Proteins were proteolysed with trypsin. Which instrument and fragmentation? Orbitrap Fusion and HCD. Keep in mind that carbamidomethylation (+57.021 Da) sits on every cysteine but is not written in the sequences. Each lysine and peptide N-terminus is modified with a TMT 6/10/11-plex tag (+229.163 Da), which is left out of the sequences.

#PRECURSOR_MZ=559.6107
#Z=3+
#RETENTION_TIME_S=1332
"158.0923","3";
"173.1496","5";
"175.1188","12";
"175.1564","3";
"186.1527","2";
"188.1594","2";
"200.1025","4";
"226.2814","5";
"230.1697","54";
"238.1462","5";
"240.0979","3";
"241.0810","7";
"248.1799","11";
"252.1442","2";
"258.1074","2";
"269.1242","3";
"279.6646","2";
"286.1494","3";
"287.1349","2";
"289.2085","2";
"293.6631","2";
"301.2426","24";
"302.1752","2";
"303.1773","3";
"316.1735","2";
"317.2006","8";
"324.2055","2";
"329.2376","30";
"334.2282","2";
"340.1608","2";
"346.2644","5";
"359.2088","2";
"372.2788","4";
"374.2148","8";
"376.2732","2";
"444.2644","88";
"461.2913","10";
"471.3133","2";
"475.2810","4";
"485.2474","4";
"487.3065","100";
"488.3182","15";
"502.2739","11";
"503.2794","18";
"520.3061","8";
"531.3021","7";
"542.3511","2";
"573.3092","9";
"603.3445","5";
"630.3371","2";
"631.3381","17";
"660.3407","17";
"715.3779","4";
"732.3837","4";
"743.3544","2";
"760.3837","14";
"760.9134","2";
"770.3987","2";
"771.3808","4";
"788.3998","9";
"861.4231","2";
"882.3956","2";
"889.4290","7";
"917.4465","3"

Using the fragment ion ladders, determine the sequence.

A neutral mass of 1675.810 Da follows from the precursor at m/z 559.6107 with charge 3+.

Here is the y series, read from the C-terminus and starting from water plus a proton (19.018):
y1 175.1188: +156.1010 = R
y2 303.1773: +128.0585 = Q
y3 374.2148: +71.0375 = A
y4 502.2739: +128.0591 = Q
y5 573.3092: +71.0353 = A
y6 660.3407: +87.0315 = S
y7 788.3998: +128.0591 = Q
y8 917.4465: +129.0467 = E
How far from the last y ion to MH+? 759.37 = a gap, not read here

b ladder, starting at 1.007 for a proton, read from the N-terminus:
b1 317.2006: +316.1933 = S with the terminal +229.16
b2 503.2794: +186.0788 = W
b3 631.3381: +128.0587 = Q
b4 760.3837: +129.0456 = E
b5 889.4290: +129.0453 = E

The peptide SWQEEQSAQAQR is the match, with a theoretical mass of 1675.812 Da.

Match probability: 99%
Peaks accounted for: 158.0923 y1-NH3, 175.1188 y1, 230.1697 intact tag, 269.1242 int(QSA-H2O), 286.1494 y2-NH3, 287.1349 int(QSA), 289.2085 a1, 303.1773 y2, 317.2006 b1, 374.2148 y3, 475.2810 a2, 485.2474 y4-NH3, 502.2739 y4, 503.2794 b2, 573.3092 y5, 603.3445 a3, 631.3381 b3, 660.3407 y6, 732.3837 a4, 743.3544 b4-NH3, 760.3837 b4, 770.3987 y7-H2O, 771.3808 y7-NH3, 788.3998 y7, 889.4290 b5, 917.4465 y8